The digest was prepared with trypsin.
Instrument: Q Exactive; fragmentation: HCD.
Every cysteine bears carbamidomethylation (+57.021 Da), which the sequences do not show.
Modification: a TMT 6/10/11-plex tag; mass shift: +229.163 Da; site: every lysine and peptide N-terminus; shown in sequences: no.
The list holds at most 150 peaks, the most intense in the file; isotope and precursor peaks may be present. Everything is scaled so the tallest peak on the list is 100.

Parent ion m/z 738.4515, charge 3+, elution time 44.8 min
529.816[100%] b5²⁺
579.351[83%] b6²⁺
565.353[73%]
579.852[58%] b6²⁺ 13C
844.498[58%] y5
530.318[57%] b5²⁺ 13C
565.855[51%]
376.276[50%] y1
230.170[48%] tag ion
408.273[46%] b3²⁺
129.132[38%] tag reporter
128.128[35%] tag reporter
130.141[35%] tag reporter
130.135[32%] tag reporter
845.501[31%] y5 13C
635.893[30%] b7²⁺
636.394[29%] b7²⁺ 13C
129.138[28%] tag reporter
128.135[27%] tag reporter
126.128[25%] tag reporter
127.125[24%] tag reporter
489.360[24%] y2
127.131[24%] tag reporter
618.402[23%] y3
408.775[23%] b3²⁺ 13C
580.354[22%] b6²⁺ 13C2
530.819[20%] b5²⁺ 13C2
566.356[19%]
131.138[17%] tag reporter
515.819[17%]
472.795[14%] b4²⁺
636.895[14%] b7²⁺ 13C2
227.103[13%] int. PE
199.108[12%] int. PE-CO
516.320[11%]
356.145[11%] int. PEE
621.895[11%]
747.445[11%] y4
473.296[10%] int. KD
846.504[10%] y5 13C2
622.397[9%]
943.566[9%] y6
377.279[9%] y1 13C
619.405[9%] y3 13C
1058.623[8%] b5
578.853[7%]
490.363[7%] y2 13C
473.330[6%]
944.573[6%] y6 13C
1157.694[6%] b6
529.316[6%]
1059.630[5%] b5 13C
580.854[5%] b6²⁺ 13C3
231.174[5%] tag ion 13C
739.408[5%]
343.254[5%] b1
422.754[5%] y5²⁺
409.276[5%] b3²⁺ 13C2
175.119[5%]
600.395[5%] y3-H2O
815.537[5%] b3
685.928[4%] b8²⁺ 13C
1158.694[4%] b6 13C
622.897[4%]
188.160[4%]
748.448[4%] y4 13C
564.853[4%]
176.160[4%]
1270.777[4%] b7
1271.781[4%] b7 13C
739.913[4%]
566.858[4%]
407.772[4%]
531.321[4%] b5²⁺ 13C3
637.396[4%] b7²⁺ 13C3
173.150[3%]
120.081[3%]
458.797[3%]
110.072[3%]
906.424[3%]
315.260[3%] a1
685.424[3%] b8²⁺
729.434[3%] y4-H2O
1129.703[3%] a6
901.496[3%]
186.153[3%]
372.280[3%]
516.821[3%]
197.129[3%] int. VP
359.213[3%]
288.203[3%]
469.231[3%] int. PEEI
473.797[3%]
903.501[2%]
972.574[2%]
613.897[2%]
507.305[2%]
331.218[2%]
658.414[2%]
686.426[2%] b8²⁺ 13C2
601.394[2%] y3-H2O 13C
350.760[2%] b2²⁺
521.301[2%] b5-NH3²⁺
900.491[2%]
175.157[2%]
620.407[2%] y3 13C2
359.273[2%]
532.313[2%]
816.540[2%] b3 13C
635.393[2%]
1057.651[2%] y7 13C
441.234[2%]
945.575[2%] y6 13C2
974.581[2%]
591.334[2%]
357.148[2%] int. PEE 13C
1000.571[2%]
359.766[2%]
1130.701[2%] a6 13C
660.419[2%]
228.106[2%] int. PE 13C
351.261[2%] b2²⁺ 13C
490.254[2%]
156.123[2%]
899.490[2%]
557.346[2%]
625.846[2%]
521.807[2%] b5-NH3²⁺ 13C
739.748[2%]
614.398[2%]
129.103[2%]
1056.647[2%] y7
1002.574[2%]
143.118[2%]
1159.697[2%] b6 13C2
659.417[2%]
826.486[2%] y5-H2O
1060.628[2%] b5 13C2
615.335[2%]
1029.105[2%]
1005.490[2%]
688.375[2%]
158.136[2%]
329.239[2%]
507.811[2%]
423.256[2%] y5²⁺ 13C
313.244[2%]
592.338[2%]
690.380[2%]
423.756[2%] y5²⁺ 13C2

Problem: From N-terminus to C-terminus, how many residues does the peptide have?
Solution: 13 residues.

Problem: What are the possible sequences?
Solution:
1. IKDENVIVPEEIK 0.99

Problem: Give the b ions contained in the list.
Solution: b1, b2, b3, b4, b5, b6, b7 and b8.

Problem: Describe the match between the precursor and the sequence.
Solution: Computed m/z 738.4502, giving +1.8 ppm error.

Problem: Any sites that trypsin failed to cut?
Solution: Uncut after K2; total 1.

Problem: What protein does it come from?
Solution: Titin (Ttn, A2ASS6), residues 16503 to 16515.